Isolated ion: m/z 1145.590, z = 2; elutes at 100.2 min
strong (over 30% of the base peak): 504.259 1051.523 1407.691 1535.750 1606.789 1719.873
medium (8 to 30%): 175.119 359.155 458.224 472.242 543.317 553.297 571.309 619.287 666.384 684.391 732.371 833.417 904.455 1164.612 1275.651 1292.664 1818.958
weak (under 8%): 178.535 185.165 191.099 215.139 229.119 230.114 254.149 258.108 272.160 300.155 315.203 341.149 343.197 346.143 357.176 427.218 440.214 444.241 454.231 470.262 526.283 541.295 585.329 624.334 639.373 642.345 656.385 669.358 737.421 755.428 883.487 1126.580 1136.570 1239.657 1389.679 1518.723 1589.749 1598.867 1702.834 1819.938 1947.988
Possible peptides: {"LTGAEVLAQDQLFATLDPTMR": "99%"}
Mods: none
Molecular formula: C100H164N26O33S
Calculated monoisotopic mass: 2289.1675 Da
Protein's organism: Paracoccus denitrificans
Precursor neutral mass: 2289.165 Da
Stretches of unproven order: L1-T2, P18-M20
Assigned peaks: 175.119 -> y1; 215.139 -> b2; 229.119 -> int EV; 230.114 -> int TGA; 254.149 -> b3-H2O; 258.108 -> int GAE; 272.160 -> b3; 300.155 -> int AEV; 315.203 -> a4; 343.197 -> b4; 357.176 -> int DQL; 359.155 -> int TGAE; 427.218 -> int TLDP; 454.231 -> b5-H2O; 472.242 -> b5; 504.259 -> y4; 543.317 -> a6; 553.297 -> b6-H2O; 571.309 -> b6; 619.287 -> y5; 666.384 -> b7-H2O; 684.391 -> b7; 732.371 -> y6; 737.421 -> b8-H2O; 755.428 -> b8; 833.417 -> y7; 883.487 -> b9; 904.455 -> y8; 1051.523 -> y9; 1126.580 -> b11; 1164.612 -> y10; 1239.657 -> b12; 1292.664 -> y11; 1389.679 -> y12-H2O; 1407.691 -> y12; 1518.723 -> y13-NH3; 1535.750 -> y13; 1589.749 -> y14-NH3; 1606.789 -> y14; 1702.834 -> y15-NH3; 1719.873 -> y15; 1947.988 -> y17

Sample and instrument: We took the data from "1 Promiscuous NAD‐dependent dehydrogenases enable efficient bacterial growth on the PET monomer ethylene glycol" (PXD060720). Species: Paracoccus denitrificans SD1. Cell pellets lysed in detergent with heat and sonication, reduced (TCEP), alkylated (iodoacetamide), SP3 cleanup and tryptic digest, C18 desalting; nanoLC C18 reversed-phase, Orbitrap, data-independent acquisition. Conditions of this sample: material: cells. The digesting enzyme was trypsin. Instrument = Orbitrap Exploris 480; fragmentation = HCD.